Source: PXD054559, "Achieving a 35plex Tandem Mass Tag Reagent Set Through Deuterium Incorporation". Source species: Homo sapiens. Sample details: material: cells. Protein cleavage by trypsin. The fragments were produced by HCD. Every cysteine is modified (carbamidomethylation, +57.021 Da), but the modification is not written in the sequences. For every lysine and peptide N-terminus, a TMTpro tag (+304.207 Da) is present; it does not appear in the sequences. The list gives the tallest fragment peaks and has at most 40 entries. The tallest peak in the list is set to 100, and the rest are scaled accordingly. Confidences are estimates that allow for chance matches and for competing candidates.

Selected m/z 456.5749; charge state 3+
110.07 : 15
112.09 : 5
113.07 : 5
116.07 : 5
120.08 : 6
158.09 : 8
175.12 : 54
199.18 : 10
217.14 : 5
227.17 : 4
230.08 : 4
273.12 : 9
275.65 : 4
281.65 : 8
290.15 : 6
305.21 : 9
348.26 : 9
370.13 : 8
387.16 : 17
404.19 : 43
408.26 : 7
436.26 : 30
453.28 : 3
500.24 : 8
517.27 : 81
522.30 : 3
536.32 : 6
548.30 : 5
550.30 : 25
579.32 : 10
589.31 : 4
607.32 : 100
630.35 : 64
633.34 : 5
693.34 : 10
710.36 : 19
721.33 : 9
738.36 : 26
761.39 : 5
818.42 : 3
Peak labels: imm(R-NH3) 112.09 | y1-NH3 158.09 | y1 175.12 | LL-CO internal 199.18 | LL internal 227.17 | ND internal 230.08 | y2-NH3 273.12 | y2 290.15 | cleaved tag 305.21 | y3-NH3 387.16 | y3 404.19 | a1 408.26 | b1 436.26 | y4-NH3 500.24 | y4 517.27 | a2 522.30 | b2 550.30 | a3 579.32 | b3-H2O 589.31 | b3 607.32 | y5 630.35 | a4 710.36 | b4-NH3 721.33 | b4 738.36 | y6 761.39 | y7 818.42
Ranking:
#1 MNGMLLNDR - very high
Mods: only the fixed ones
Calculated mass: 1366.7022 Da
Mass error: +0.5 ppm
Measured neutral mass: 1366.703 Da
Stretches of unproven order: none